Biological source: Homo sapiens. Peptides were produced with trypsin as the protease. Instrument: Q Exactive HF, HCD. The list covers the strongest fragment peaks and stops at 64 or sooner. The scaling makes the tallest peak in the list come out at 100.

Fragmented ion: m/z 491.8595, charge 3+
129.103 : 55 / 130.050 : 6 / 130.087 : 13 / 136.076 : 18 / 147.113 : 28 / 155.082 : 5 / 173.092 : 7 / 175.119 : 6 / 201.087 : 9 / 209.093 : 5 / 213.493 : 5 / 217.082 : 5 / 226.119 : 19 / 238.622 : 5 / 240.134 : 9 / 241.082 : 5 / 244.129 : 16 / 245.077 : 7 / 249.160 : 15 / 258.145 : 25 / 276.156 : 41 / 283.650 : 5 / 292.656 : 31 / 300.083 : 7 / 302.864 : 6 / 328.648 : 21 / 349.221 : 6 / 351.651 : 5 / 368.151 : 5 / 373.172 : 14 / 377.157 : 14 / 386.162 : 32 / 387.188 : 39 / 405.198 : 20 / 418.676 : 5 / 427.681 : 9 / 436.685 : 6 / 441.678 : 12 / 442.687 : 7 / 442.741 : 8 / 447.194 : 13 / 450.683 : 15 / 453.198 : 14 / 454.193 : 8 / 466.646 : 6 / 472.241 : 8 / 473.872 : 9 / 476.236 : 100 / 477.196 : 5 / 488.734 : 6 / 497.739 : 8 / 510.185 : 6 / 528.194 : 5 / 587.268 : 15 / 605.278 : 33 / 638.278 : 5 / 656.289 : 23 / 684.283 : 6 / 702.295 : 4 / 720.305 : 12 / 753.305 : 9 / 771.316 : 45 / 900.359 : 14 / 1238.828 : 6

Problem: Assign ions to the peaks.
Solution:
y1 147.113
y2 276.156
y3 405.198
y4 476.236
y4 2+ 238.622
y5 605.278
y6 720.305
b2 244.129
b3 373.172
b4 472.241
y1-H2O 129.103
y1-NH3 130.087
y2-H2O 258.145
y3-H2O 387.188
y5-H2O 587.268
y6-H2O 702.295
y6-H2O 2+ 351.651
b2-H2O 226.119
b6-H3PO4 656.289
b6-H3PO4 2+ 328.648
b7-H3PO4 771.316
b7-H3PO4 2+ 386.162
b8-H3PO4 900.359
b8-H3PO4 2+ 450.683
EA-CO internal 173.092
EA internal 201.087
DE-CO internal 217.082
DE internal 245.077

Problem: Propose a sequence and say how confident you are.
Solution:
1. DKEVS[Phospho]DDEAEEK | 0.99

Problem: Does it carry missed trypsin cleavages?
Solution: Number missed: 1, directly after K2.

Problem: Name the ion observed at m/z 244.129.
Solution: The ion b2 accounts for m/z 244.129: the first 2 residues (DK), charge 1+.